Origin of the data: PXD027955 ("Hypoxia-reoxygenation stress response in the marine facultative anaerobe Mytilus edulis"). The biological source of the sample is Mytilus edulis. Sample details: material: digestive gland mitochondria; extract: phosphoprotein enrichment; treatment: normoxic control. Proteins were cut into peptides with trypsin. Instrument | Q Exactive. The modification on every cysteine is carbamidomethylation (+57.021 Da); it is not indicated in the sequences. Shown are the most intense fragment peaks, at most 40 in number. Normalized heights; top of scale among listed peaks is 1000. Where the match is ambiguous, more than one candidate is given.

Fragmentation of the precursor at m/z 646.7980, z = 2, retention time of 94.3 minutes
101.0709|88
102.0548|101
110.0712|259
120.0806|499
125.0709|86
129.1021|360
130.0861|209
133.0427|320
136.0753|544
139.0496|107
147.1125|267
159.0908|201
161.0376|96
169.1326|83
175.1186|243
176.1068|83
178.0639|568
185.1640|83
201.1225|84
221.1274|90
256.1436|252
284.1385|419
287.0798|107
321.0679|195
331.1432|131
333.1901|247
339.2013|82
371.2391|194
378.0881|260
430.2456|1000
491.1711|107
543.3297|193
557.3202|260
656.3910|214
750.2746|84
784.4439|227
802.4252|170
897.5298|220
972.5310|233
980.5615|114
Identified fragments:
147.11: y1 +K
333.19: y2 +W
430.25: y3 +P
543.33: y4 +L
802.43: y6 +CV
972.53: y8 +GL
321.07: b2 +CC
378.09: b3 +G
491.17: b4 +L
750.27: b6 +CV
129.10: y1-H2O
130.09: y1-NH3
133.04: a1
331.14: internal-CGL
159.09: W immonium
First choice: CCGLCVLPWK
Estimated confidence: 99%
Theoretical neutral mass: 1291.5876 Da
Bonds covered: 7 of 9
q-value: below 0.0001